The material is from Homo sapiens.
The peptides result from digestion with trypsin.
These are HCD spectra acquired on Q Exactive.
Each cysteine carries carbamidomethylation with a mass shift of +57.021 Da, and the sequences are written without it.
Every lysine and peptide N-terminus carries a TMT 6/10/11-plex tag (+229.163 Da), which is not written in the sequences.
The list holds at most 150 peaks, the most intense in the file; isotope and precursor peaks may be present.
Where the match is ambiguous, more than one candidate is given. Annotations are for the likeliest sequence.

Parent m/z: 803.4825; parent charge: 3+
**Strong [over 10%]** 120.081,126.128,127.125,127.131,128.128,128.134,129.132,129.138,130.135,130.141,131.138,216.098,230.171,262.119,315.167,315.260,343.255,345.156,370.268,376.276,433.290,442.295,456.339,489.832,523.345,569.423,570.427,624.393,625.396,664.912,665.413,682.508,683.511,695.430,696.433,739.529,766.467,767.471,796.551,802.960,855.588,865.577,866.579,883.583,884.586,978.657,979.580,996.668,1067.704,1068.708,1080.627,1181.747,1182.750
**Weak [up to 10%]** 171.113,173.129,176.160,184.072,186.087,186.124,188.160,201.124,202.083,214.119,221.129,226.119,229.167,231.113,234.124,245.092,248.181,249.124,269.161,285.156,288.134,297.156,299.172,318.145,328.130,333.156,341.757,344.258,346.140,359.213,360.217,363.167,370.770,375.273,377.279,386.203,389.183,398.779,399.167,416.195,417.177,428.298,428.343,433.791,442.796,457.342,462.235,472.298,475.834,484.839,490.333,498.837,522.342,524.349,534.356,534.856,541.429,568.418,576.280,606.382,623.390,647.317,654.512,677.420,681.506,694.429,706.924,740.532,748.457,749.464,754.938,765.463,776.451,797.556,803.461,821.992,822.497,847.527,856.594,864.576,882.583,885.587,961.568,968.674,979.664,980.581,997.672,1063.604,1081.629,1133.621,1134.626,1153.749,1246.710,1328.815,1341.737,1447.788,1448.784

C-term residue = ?
Lysine [K].

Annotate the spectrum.
- imm F, 120.081
- reporter, 126.128
- reporter, 127.125
- reporter, 127.131
- reporter, 128.128
- reporter, 128.134
- reporter, 129.132
- reporter, 129.138
- reporter, 130.135
- reporter, 130.141
- reporter, 131.138
- internal IG, 171.113
- internal SI-CO, 173.129
- internal GGS-H2O, 184.072
- internal AN, 186.087
- internal NV-CO, 186.124
- internal SI, 201.124
- internal GGS, 202.083
- internal NV, 214.119
- internal TN, 216.098
- internal FT-CO, 221.129
- cleaved tag, 230.171
- internal FT-H2O, 231.113
- internal NF-CO, 234.124
- internal FT, 249.124
- internal NF, 262.119
- internal NVA, 285.156
- internal TNV-H2O, 297.156
- internal IAN, 299.172
- internal TNV, 315.167
- a1, 315.260
- internal ANF, 333.156
- b1, 343.255
- b1 13C, 344.258
- internal NFT-H2O, 345.156
- internal NFT, 363.167
- y1, 376.276
- y1 13C, 377.279
- internal SIAN, 386.203
- a2, 428.343
- b2, 456.339
- b2 13C, 457.342
- internal FTNV, 462.235
- y2, 523.345
- y2 13C, 524.349
- a3, 541.429
- b3, 569.423
- b3 13C, 570.427
- y3-H2O, 606.382
- y3, 624.393
- y3 13C, 625.396
- a4, 654.512
- y4-H2O, 677.420
- b4, 682.508
- b4 13C, 683.511
- y4, 695.430
- y4 13C, 696.433
- b5, 739.529
- b5 13C, 740.532
- y5-H2O, 748.457
- y5-H2O 13C, 749.464
- y5, 766.467
- y5 13C, 767.471
- b6, 796.551
- b6 13C, 797.556
- y6-H2O, 847.527
- a7, 855.588
- a7 13C, 856.594
- b7-H2O, 865.577
- b7-H2O 13C, 866.579
- b7, 883.583
- b7 13C, 884.586
- b7 13C2, 885.587
- y7-H2O, 961.568
- a8, 968.674
- b8-H2O, 978.657
- y7, 979.580
- b8-H2O 13C, 979.664
- y7 13C, 980.581
- b8, 996.668
- b8 13C, 997.672
- y8-NH3, 1063.604
- b9, 1067.704
- b9 13C, 1068.708
- y8, 1080.627
- y8 13C, 1081.629
- a10, 1153.749
- b10, 1181.747
- b10 13C, 1182.750
- b11, 1328.815
- y10, 1341.737

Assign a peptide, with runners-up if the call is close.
{"ILIIGGSIANFTNVAATFK": "99%"}